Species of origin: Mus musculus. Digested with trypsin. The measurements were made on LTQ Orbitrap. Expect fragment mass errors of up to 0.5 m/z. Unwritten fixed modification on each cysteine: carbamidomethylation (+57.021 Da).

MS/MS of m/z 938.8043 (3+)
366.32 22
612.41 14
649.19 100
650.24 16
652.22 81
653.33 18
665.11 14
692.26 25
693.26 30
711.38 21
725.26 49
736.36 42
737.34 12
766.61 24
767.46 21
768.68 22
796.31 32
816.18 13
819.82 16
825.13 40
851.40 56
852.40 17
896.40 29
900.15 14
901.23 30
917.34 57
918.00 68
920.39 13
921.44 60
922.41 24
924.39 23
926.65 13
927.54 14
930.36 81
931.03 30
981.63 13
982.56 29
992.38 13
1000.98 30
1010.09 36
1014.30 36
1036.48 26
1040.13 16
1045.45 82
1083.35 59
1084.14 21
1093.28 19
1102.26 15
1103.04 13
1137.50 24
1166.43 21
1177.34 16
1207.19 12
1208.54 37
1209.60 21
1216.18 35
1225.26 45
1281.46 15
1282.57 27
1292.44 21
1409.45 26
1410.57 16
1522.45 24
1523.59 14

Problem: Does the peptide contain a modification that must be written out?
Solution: Modified: yes (a heavy SILAC label on R25).

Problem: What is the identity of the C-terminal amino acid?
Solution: Arginine, i.e. R.

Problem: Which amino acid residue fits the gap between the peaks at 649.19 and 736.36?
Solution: gap=87.17; residue=serine (S); residue mass=87.03

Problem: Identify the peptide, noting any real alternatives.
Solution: VEQIAAIAQELNELDYYDSPSVNAR[Label:13C(6)]
Estimated confidence: almost certain

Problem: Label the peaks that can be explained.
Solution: y6 at 649.19; y18++ at 1045.45; b19++ at 1083.35; y8 at 851.40; b7 at 725.26; b22++ at 1225.26; y7 at 736.36; y14++ at 825.13; y9 at 1014.30; y17++ at 1010.09; b22-H2O++ at 1216.18; b8 at 796.31; b16++ at 901.23; b17++ at 982.56; a9 at 896.40; b23++ at 1282.57; b13 at 1409.45; b10-NH3 or y18-H2O++ at 1036.48; y20++ at 1137.50; b9 at 924.39; y3 at 366.32; b11 at 1166.43; y11 at 1292.44; y8 isotope at 852.40; y6 isotope at 650.24; b13 isotope at 1410.57; b15++ at 819.82; y10 at 1177.34; b18++ at 1040.13; y19++ at 1102.26; y7 isotope at 737.34

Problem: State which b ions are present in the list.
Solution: b7, b8, b9, b11, b13, b15, b16, b17, b18, b19, b22 and b23.

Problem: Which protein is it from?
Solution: Alpha-actinin-1 (Actn1, Q7TPR4), residues 451 to 475.

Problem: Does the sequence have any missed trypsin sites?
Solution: No site was missed.

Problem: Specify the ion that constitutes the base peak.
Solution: The ion at m/z 649.19 is y6, corresponding to the last 6 residues (PSVNAR), charge 1+.